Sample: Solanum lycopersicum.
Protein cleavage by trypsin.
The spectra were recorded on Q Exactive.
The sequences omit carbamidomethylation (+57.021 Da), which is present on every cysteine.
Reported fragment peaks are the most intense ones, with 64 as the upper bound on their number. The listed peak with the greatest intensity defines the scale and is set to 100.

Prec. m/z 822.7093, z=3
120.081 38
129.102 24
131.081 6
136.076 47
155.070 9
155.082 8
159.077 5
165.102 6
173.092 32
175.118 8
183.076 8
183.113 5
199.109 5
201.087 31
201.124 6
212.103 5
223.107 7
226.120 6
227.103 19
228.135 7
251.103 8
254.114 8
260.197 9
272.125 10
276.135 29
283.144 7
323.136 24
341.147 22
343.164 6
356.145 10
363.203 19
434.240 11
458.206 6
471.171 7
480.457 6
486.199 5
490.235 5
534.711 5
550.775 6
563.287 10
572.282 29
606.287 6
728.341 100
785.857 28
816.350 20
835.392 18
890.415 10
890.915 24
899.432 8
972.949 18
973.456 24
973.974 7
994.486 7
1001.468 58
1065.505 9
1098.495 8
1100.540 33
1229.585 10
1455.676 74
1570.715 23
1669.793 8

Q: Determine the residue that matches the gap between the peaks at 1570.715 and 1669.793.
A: For a gap of 99.078, the match is valine (V), with residue mass 99.068.

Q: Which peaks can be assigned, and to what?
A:
- 175.118: y1
- 572.282: y4
- 816.350: y6
- 1001.468: y8
- 1100.540: y9
- 550.775: y9^2
- 1229.585: y10
- 1455.676: y12
- 728.341: y12^2
- 1570.715: y13
- 785.857: y13^2
- 1669.793: y14
- 835.392: y14^2
- 899.432: y15^2
- 972.949: y16^2
- 201.087: b2
- 272.125: b3
- 890.415: b16^2
- 606.287: y10-18^2
- 890.915: y15-17^2
- 183.076: b2-18
- 254.114: b3-18
- 341.147: b4-18
- 173.092: a2
- 131.081: internal AS-28
- 159.077: internal AS
- 199.109: internal PE-28
- 223.107: internal SY-28
- 227.103: internal PE
- 228.135: internal QV
- 251.103: internal SY
- 276.135: internal FQ
- 343.164: internal QVD
- 356.145: internal PEE
- 471.171: internal DPEE
- 120.081: imm. F
- 136.076: imm. Y
- 973.456: y16^2 iso1

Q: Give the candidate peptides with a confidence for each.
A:
  EAASYFQVDPEEVGKEDYAYR 0.99